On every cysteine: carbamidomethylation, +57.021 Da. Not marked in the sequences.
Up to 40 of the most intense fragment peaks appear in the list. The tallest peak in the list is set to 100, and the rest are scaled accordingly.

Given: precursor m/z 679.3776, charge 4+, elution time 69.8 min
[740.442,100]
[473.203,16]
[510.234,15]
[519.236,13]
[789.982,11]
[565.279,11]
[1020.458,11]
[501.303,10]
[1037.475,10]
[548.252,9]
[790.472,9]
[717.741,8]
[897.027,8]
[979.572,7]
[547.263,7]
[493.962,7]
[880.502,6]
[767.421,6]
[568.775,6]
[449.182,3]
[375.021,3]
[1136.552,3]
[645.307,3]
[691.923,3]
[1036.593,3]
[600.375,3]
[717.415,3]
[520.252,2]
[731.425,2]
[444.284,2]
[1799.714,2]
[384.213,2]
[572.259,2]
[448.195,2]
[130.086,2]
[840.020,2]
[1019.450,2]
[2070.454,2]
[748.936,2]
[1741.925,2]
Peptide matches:
1. QAEHVPPYDVVPSMRPVVLVGPSLK | 90%
Modified residues: none; Calculated monoisotopic mass: 2713.4625 Da; Mass error: +6.9 ppm; Share of listed intensity explained: 82%; Source protein: Voltage-dependent L-type calcium channel subunit beta-3 (CACNB3, P54284); Location: 164-188; Organism: Homo sapiens; Precursor neutral mass: 2713.481 Da; Residues whose order the peaks leave open: Q1-V5, P6-Y8, S13-L19, P22-K25
Marked peaks:
- y14^2, 740.442
- int. PPYD, 473.203
- b9-18^2, 510.234
- b9^2, 519.236
- y15^2, 789.982
- b5, 565.279
- b9-17, 1020.458
- y5, 501.303
- b9, 1037.475
- b5-17, 548.252
- y17^2, 897.027
- b5-18, 547.263
- y14^3, 493.962
- b10^2, 568.775
- b4-17, 449.182
- b10, 1136.552
- b6-17, 645.307
- y13^2, 691.923
- y6, 600.375
- y20^3, 717.415
- y14-18^2, 731.425
- y4, 444.284
- b4-18, 448.195
- y1-17, 130.086
- b9-18, 1019.450

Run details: Sample from Homo sapiens. Digest: trypsin. Ions fragmented via HCD.